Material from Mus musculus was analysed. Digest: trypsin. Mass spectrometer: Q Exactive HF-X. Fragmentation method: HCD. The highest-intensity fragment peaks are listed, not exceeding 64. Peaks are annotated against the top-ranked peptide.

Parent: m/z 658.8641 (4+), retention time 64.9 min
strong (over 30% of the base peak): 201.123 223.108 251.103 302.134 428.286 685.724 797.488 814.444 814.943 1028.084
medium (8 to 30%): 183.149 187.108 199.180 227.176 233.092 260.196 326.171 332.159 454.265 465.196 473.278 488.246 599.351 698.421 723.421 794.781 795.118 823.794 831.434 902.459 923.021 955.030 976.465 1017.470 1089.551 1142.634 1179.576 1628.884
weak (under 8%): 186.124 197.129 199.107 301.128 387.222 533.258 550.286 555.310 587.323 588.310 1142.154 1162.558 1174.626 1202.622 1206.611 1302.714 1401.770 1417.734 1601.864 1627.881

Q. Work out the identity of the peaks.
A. {"260.196": "y2", "428.286": "y4", "473.278": "y8^2", "1302.714": "y11", "1401.770": "y12", "923.021": "y16^2", "1028.084": "y18^2", "685.724": "y18^3", "723.421": "y19^3", "794.781": "y21^3", "823.794": "y22^3", "251.103": "b2", "465.196": "b4", "233.092": "b2-H2O", "332.159": "b3-H2O", "223.108": "a2", "187.108": "internal SV", "201.123": "internal TV", "302.134": "internal SVD", "326.171": "internal DIP", "454.265": "internal PLDK", "555.310": "internal PLDKT", "795.118": "y21^3 M+1"}

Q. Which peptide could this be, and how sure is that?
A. YSVDIPLDKTVVNKDVFRDPALK [0.98]
Probable co-eluting peptide: TRIIDVVYNASNNELVR (3+), giving b5 599.351, b6 698.421, b7 797.488, y7 831.434, y10 1179.576